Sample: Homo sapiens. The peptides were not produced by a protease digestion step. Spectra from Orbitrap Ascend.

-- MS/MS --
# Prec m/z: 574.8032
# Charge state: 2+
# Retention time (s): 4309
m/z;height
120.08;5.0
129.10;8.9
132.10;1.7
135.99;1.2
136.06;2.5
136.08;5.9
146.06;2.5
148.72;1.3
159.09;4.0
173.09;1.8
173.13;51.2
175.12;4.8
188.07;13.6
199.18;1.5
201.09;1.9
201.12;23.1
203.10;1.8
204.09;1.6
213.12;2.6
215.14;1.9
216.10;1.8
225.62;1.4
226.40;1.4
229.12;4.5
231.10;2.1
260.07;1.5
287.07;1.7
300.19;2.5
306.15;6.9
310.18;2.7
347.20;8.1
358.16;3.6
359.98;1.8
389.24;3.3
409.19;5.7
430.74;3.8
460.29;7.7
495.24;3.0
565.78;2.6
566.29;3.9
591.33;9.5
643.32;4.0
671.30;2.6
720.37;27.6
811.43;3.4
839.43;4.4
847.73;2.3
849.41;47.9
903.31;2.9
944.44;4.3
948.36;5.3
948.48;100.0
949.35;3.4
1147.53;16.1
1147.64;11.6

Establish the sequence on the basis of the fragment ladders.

The neutral mass calculated from the precursor m/z 574.8032 and charge 2+ is 1147.592 Da.

For the y series, read from the C-terminus and start from water plus a proton (19.018):
y1 175.12: +156.10 = R
y3 347.20: +172.08 = a mass that would fit A + T
y4 460.29: +113.09 = L/I
y5 591.33: +131.04 = M
y6 720.37: +129.04 = E
y7 849.41: +129.04 = E
y8 948.48: +99.07 = V
Between the last y ion and the whole peptide (MH+): 200.12 = a mass that would fit L/I + S, or T + V

b series, read from the N-terminus, beginning at a proton (1.007):
b2 201.12: +200.11 = a mass that would fit L/I + S, or T + V
b3 300.19: +99.07 = V

So far the sequence reads <200.11>VEEML<172.08>R, with masses in place of the unread parts. Each L may be isoleucine.

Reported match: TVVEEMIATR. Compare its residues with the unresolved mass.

The gap of 200.11 is TV, calculated 200.116.
The gap of 172.08 is AT, calculated 172.085.
Its calculated mass is 1147.591 Da, and the precursor gives 1147.592.

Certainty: almost certain
Peak annotations: 175.12 [y1], 347.20 [y3], 460.29 [y4], 591.33 [y5], 720.37 [y6], 849.41 [y7], 948.48 [y8], 201.12 [b2], 300.19 [b3], 671.30 [b6-H2O], 173.13 [a2], 566.29 [prec-NH3 2+], 173.09 [int(AT)], 229.12 [int(VE)], 358.16 [int(VEE)]